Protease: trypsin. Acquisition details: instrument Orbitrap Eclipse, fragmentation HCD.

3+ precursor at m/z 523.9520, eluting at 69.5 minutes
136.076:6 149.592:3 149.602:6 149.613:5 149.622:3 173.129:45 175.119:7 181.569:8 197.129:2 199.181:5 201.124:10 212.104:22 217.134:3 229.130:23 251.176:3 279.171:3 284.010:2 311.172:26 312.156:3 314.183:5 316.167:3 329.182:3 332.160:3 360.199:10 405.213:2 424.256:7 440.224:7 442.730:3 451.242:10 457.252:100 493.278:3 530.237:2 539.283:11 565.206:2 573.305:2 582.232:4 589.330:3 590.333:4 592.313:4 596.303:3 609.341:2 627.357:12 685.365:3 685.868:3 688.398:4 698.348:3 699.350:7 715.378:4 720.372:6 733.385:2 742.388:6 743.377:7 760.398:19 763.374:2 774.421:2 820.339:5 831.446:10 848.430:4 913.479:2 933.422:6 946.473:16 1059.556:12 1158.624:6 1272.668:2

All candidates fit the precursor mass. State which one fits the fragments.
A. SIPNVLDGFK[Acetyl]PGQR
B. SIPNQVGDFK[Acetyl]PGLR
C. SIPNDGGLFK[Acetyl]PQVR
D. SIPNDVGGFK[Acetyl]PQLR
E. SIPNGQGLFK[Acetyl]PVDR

Option A. b and y ions that find a matching peak: 14 for A, 5 for B, 5 for C, 5 for D and 5 for E.

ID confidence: very strong, 99%
Labelled peaks:
- a2, 173.129
- y1, 175.119
- b2, 201.124
- internal PN, 212.104
- y4^2, 229.130
- internal PNV, 311.172
- y5^2, 314.183
- y3, 360.199
- internal IPNV, 424.256
- y4-NH3, 440.224
- y4, 457.252
- b5-H2O, 493.278
- internal PNVLD, 539.283
- internal PNVLDG, 596.303
- y5, 627.357
- y12^2, 685.365
- y12^2 iso1, 685.868
- y13-NH3^2, 733.385
- y6, 774.421
- y7, 831.446
- y8, 946.473
- y9, 1059.556
- y10, 1158.624
- y11, 1272.668